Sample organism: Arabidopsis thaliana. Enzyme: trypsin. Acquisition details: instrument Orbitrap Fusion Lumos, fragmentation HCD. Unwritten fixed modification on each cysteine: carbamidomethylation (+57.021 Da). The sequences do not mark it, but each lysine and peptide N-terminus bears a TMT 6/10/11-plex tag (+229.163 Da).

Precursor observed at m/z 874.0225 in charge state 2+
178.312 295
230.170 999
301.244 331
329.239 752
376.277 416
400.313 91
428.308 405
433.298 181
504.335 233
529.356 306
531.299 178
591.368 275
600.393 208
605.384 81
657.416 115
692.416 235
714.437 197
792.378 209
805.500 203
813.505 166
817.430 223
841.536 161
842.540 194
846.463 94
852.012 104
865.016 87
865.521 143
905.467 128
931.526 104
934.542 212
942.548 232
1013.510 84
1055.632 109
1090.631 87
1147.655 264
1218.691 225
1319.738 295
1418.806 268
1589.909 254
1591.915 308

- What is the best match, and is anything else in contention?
  1. VVTAGGVELTSQK (confidence 99%)

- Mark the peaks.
  230.170 -> whole tag; 301.244 -> a1; 329.239 -> b1; 376.277 -> y1; 400.313 -> a2; 428.308 -> b2; 504.335 -> y2; 529.356 -> b3; 591.368 -> y3; 600.393 -> b4; 657.416 -> b5; 692.416 -> y4; 714.437 -> b6; 805.500 -> y5; 813.505 -> b7; 865.016 -> prec-H2O++; 865.521 -> prec-H2O++ 13C; 934.542 -> y6; 942.548 -> b8; 1055.632 -> b9; 1090.631 -> y8; 1147.655 -> y9; 1218.691 -> y10; 1319.738 -> y11; 1418.806 -> y12

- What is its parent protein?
  Pectinesterase/pectinesterase inhibitor 3 (PME3, O49006), residues 76 to 88 (other genes whose proteins hold it: 1).